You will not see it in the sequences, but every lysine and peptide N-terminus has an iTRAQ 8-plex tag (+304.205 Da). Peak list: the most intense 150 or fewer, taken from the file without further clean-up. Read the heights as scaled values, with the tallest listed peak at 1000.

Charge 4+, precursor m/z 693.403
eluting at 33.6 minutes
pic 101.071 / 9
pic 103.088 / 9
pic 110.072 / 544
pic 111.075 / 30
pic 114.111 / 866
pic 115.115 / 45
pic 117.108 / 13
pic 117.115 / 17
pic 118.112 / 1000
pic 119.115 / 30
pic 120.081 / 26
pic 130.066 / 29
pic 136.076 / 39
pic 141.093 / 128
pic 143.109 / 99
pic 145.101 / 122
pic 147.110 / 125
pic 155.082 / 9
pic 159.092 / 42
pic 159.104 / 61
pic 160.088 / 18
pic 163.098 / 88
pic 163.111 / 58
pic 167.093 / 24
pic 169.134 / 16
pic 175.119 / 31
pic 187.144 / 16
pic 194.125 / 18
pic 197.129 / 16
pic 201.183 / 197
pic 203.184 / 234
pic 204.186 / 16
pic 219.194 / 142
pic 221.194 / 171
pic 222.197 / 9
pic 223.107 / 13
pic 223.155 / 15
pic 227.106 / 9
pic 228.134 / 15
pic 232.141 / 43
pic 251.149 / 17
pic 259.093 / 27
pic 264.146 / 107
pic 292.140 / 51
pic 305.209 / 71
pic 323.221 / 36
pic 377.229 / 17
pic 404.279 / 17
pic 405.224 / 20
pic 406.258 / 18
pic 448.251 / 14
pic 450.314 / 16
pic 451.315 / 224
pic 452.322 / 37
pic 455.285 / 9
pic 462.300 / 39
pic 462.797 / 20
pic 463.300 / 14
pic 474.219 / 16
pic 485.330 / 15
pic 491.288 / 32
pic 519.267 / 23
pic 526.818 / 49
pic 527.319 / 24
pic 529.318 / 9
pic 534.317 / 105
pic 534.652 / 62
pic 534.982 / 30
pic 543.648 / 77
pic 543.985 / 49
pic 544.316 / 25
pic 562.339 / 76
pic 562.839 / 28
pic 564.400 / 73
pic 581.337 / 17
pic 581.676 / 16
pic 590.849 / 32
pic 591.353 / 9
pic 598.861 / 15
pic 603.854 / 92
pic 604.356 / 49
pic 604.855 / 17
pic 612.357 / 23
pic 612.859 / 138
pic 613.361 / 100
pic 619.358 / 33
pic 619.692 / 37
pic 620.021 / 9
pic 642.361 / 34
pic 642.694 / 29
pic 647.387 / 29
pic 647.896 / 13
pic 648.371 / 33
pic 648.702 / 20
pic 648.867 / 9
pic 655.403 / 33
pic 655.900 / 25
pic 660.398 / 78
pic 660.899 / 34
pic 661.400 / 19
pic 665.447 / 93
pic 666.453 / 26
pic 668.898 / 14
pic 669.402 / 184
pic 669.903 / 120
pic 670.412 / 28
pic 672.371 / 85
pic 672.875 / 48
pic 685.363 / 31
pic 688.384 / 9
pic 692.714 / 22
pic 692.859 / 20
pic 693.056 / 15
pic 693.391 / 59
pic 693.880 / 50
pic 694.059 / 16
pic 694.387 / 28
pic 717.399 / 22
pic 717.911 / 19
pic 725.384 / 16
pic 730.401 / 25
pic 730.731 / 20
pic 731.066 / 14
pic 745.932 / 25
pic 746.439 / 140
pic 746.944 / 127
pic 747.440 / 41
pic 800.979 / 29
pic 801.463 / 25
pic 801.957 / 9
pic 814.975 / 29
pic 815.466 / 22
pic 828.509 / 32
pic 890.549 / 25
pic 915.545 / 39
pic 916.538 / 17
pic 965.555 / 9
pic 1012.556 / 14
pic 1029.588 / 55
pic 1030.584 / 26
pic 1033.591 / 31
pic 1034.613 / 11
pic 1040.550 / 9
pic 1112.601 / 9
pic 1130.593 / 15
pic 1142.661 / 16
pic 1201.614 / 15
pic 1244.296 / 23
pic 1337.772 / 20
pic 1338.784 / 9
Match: WKEATIPGHLNSYTIK, 0.99
Modifications: only the fixed ones; Molecular formula: C107[13C]21H204N31[15N]3O33; Share of listed intensity explained: 62%; Bonds covered: 14 of 15; Precursor neutral mass: 2769.583 Da; Order taken from the database: P7-G8
Peaks accounted for: 110.072 (H immonium); 111.075 (H immonium 13C); 114.111 (reporter ion); 115.115 (reporter ion); 117.108 (reporter ion); 117.115 (reporter ion); 118.112 (reporter ion); 119.115 (reporter ion); 136.076 (Y immonium); 155.082 (int. PG); 159.092 (W immonium); 223.155 (int. HL-CO); 228.134 (int. LN); 251.149 (int. HL); 292.140 (int. PGH); 305.209 (whole tag); 405.224 (int. IPGH); 451.315 (y1); 452.322 (y1 13C); 462.300 (b2^2+); 462.797 (b2^2+ 13C); 463.300 (b2^2+ 13C2); 491.288 (b1); 519.267 (int. PGHLN); 526.818 (b3^2+); 527.319 (b3^2+ 13C); 543.648 (b9^3+); 543.985 (b9^3+ 13C); 544.316 (b9^3+ 13C2); 562.339 (b4^2+); 562.839 (b4^2+ 13C); 564.400 (y2); 581.337 (b10^3+); 581.676 (b10^3+ 13C); 603.854 (b5-H2O^2+); 604.356 (b5-H2O^2+ 13C); 604.855 (b5-H2O^2+ 13C2); 612.859 (b5^2+); 613.361 (b5^2+ 13C); 619.358 (b11^3+); 619.692 (b11^3+ 13C); 620.021 (b11^3+ 13C2); 648.371 (b12^3+); 648.702 (b12^3+ 13C); 660.398 (b6-H2O^2+); 660.899 (b6-H2O^2+ 13C); 661.400 (b6-H2O^2+ 13C2); 665.447 (y3); 666.453 (y3 13C); 669.402 (b6^2+); 669.903 (b6^2+ 13C); 717.399 (y10^2+); 746.439 (b8^2+); 746.944 (b8^2+ 13C); 747.440 (b8^2+ 13C2); 814.975 (b9^2+); 815.466 (y12-H2O^2+); 828.509 (y4); 915.545 (y5); 1012.556 (y6-NH3); 1029.588 (y6); 1030.584 (y6 13C); 1034.613 (b3-H2O); 1142.661 (y7)

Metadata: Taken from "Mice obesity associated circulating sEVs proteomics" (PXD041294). Conditions of this sample: organism: Mus musculus; strain: C57BL/6; material: circulating small extracellular vesicles from blood; extract: ultracentrifugation-purified small extracellular vesicles, tryptic peptides; diet: control diet and high fat diet samples mixed (iTRAQ). The protein sample was treated with trypsin for digestion. Measured on Q Exactive.